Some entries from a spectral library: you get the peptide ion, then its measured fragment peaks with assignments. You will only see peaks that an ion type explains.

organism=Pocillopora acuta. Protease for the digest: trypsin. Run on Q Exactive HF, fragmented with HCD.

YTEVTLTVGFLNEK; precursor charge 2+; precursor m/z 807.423
-----
	[120.081, 79] <immonium F>
	[129.102, 63] <y1-H2O>
	[130.086, 14] <y1-NH3>
	[136.076, 100] <immonium Y>
	[147.113, 26] <y1>
	[173.129, 12] <VT-CO internal>
	[183.113, 17] <VT-H2O internal>
	[187.144, 29] <TL-CO internal>
	[197.129, 12] <TL-H2O internal>
	[201.123, 31] <VT internal>
	[215.139, 23] <TL internal>
	[228.134, 12] <LN internal>
	[229.117, 16] <EV internal>
	[231.096, 22] <TE internal>
	[233.165, 13] <FL-CO internal>
	[237.123, 41] <a2>
	[247.108, 67] <b2-H2O>
	[258.145, 11] <y2-H2O>
	[261.159, 11] <FL internal>
	[265.118, 34] <b2>
	[312.155, 16] <TEV-H2O internal>
	[330.167, 18] <TEV internal>
	[373.172, 14] <y3-NH3>
	[376.150, 67] <b3-H2O>
	[390.199, 36] <y3>
	[394.161, 39] <b3>
	[465.234, 12] <a4>
	[493.226, 10] <b4>
	[503.283, 32] <y4>
	[576.264, 11] <b5-H2O>
	[650.352, 18] <y5>
	[1020.576, 32] <y9>
	[1121.621, 59] <y10>
	[1220.687, 18] <y11>
	[1349.728, 13] <y12>
-----
Confidence in the match: 0.99

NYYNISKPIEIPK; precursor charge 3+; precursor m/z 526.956
-----
	[129.102, 98] <y1-H2O>
	[130.086, 12] <y1-NH3>
	[136.076, 100] <immonium Y>
	[147.113, 25] <y1>
	[226.155, 11] <y2-H2O>
	[244.165, 61] <y2>
	[250.118, 40] <a2>
	[261.087, 6] <b2-NH3>
	[278.113, 21] <b2>
	[340.186, 16] <PIE internal>
	[348.719, 9] <y6^2+>
	[357.254, 6] <y3>
	[441.170, 6] <b3>
	[453.272, 11] <PIEI internal>
	[569.846, 11] <y10^2+>
	[651.380, 8] <y11^2+>
	[696.431, 32] <y6>
	[911.558, 14] <y8>
-----
Confidence in the match: 0.99

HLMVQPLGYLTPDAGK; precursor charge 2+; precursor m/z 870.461
-----
	[129.102, 26] <y1-H2O>
	[130.086, 7] <y1-NH3>
	[136.076, 19] <immonium Y>
	[147.113, 12] <y1>
	[204.134, 15] <y2>
	[213.087, 8] <PD internal>
	[215.139, 6] <LT internal>
	[223.155, 62] <a2>
	[228.135, 5] <VQ internal>
	[245.132, 6] <LM internal>
	[251.150, 100] <b2>
	[275.171, 29] <y3>
	[284.124, 7] <PDA internal>
	[364.180, 41] <b3-H2O>
	[382.191, 30] <b3>
	[453.267, 10] <a4>
	[469.243, 9] <y5-H2O>
	[481.257, 33] <b4>
	[487.251, 85] <y5>
	[581.327, 6] <a5>
	[588.299, 25] <y6>
	[609.319, 38] <b5>
	[645.364, 8] <PLGYLT internal>
	[701.384, 11] <y7>
	[861.465, 6] <prec-H2O^2+>
	[861.962, 8] <prec-H2O^2+ M+1>
	[864.446, 7] <y8>
	[876.478, 6] <b8>
	[921.469, 15] <y9>
	[1039.542, 10] <b9>
	[1131.606, 54] <y11>
	[1152.625, 7] <b10>
	[1242.640, 17] <y12-NH3>
	[1253.673, 9] <b11>
	[1259.665, 6] <y12>
	[1358.730, 10] <y13>
	[1489.773, 21] <y14>
-----
Confidence in the match: 0.99

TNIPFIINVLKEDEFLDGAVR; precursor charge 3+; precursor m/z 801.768
-----
	[175.119, 8] <y1>
	[183.149, 3] <IP-CO internal>
	[188.103, 5] <a2>
	[198.087, 3] <b2-H2O>
	[199.071, 6] <b2-NH3>
	[200.139, 3] <NI-CO internal>
	[211.144, 3] <IP internal>
	[216.098, 100] <b2>
	[217.133, 11] <PF-CO internal>
	[228.134, 5] <NI internal>
	[233.165, 3] <FI-CO internal>
	[245.128, 22] <PF internal>
	[261.160, 3] <FI internal>
	[301.187, 3] <a3>
	[327.203, 6] <INV internal>
	[329.182, 9] <b3>
	[341.219, 3] <IIN internal>
	[358.212, 21] <IPF internal>
	[402.246, 24] <y4>
	[440.285, 4] <IINV internal>
	[471.298, 6] <IPFI internal>
	[517.272, 7] <y5>
	[585.340, 8] <PFIIN internal>
	[630.360, 6] <y6>
	[684.410, 11] <PFIINV internal>
	[692.379, 3] <y18^3+>
	[696.356, 3] <y12^2+>
	[777.428, 8] <y7>
	[859.459, 10] <y15^2+>
	[906.468, 9] <y8>
	[915.999, 9] <y16^2+>
	[989.530, 9] <y17^2+>
	[1021.495, 10] <y9>
	[1029.553, 6] <y18-NH3^2+>
	[1038.062, 51] <y18^2+>
	[1094.612, 4] <y19^2+>
	[1150.539, 20] <y10>
	[1278.634, 20] <y11>
	[1391.716, 24] <y12>
	[1490.788, 6] <y13>
	[1587.798, 3] <y14-NH3>
	[1604.828, 12] <y14>
	[1717.916, 6] <y15>
-----
Confidence in the match: 0.99